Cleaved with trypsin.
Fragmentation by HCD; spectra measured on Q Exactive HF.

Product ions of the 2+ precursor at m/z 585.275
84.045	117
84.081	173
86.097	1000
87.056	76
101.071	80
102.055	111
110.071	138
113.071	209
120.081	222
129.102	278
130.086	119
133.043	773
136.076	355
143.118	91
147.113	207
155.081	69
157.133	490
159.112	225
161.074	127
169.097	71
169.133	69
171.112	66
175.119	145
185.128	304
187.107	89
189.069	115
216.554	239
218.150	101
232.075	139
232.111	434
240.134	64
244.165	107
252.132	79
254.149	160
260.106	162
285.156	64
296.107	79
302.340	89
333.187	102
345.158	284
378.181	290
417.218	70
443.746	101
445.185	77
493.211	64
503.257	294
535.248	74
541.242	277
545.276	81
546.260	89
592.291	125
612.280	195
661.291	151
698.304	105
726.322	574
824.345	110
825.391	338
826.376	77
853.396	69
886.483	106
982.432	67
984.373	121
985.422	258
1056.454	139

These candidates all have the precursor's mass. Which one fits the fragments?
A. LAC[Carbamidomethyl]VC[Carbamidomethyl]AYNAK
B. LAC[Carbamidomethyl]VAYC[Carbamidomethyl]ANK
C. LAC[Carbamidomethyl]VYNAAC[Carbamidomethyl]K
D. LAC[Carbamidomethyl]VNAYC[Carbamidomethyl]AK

Answer D: LAC[Carbamidomethyl]VNAYC[Carbamidomethyl]AK. A count of matched b and y ions gives 9 for A, 8 for B, 9 for C and 12 for D.

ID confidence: 99%
Labelled peaks:
immonium L/I: 86.097
immonium C(cam): 133.043
y6: 726.322
a2: 157.133
int. C[Carbamidomethyl]V-CO: 232.111
immonium Y: 136.076
y7: 825.391
b2: 185.128
y3: 378.181
b3: 345.158
y1-H2O: 129.102
y4: 541.242
y8: 985.422
y1: 147.113
y5: 612.280
immonium K-NH3: 84.081
int. C[Carbamidomethyl]V: 260.106
y9: 1056.454
int. AC[Carbamidomethyl]: 232.075
y1-NH3: 130.086
y2: 218.150
int. AC[Carbamidomethyl]VN: 445.185
immonium N: 87.056
y8++: 493.211
int. VNA: 285.156